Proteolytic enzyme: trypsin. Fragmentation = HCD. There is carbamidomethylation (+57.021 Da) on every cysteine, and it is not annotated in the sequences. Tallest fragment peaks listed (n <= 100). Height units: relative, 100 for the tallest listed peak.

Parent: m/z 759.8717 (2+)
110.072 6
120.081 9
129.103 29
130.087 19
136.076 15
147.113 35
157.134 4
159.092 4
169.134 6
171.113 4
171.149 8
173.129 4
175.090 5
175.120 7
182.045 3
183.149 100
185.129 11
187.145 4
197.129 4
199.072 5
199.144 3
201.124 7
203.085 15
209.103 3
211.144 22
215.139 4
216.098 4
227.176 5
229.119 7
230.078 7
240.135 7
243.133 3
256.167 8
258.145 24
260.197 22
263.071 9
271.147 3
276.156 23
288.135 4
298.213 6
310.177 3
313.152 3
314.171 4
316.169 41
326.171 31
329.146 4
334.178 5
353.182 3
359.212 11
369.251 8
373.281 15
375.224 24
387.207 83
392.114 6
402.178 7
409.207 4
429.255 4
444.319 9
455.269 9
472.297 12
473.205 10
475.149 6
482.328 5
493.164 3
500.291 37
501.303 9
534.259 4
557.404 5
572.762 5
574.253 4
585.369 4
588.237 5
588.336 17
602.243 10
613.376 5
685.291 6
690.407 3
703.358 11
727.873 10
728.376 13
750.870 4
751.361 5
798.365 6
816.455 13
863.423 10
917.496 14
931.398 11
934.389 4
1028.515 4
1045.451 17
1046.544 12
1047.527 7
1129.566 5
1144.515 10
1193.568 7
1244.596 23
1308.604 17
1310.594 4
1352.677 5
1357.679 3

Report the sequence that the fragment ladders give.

Precursor neutral mass is 1517.729 Da (m/z 759.8717, charge state 2+).

The y series goes from the C-terminus, and its starting value is water plus a proton (19.018):
y1 147.113: +128.095 = K
y2 276.156: +129.043 = E
y3 375.224: +99.068 = V
y5 588.336: +213.112 = a gap that fits G + R, or N + V (order open)
y6 703.358: +115.022 = D
y7 816.455: +113.097 = L/I
y8 917.496: +101.041 = T
y9 1046.544: +129.048 = E
y10 1193.568: +147.024 = M(+15.99)
y11 1308.604: +115.036 = D
Going from the last y ion to the whole peptide (MH+): 210.13 = a gap that fits L/I + P (order open)

Here is the b series, read from the N-terminus and starting from a proton (1.007):
b2 211.144: +210.137 = a gap that fits L/I + P (order open)
b3 326.171: +115.027 = D
b4 473.205: +147.034 = M(+15.99)
b5 602.243: +129.038 = E
b? 931.398: +329.155 = an open gap
b? 1045.451: +114.053 = N
b? 1144.515: +99.064 = V
Subtracting water and the last b ion from MH+: 356.21 = an open gap

From these steps alone: <210.137>DM[+15.9949]ETLDNVVEK. Leu and Ile weigh the same, so both are written L.

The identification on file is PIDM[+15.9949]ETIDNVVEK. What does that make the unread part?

The gap of 210.137 is PI, calculated 210.137.
Total: 1517.728 Da calculated, 1517.729 Da from the precursor.

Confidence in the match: 0.99
Fragment assignments:
129.103	y1-H2O+
130.087	y1-NH3+
147.113	y1+
171.149	int. VV-CO
183.149	a2+
187.145	int. TI-CO
197.129	int. TI-H2O
199.144	int. VV
201.124	int. ID-CO
211.144	b2+
215.139	int. TI
229.119	int. ID
230.078	int. DN
258.145	y2-H2O+
263.071	int. DM[+15.9949]
276.156	y2+
326.171	b3+
329.146	int. DNV
375.224	y3+
392.114	int. DM[+15.9949]E
409.207	b4-CH4SO+
473.205	b4+
493.164	int. DM[+15.9949]ET
574.253	a5+
588.336	y5+
602.243	b5+
685.291	b6-H2O+
703.358	y6+
727.873	parent-CH4SO++
728.376	parent-CH4SO++ isotope
750.870	parent-H2O++
751.361	parent-NH3++
798.365	b7-H2O+
816.455	y7+
917.496	y8+
931.398	b8+
1028.515	y9-H2O+
1045.451	b9+
1046.544	y9+
1144.515	b10+
1193.568	y10+
1244.596	y11-CH4SO+
1308.604	y11+
1357.679	y12-CH4SO+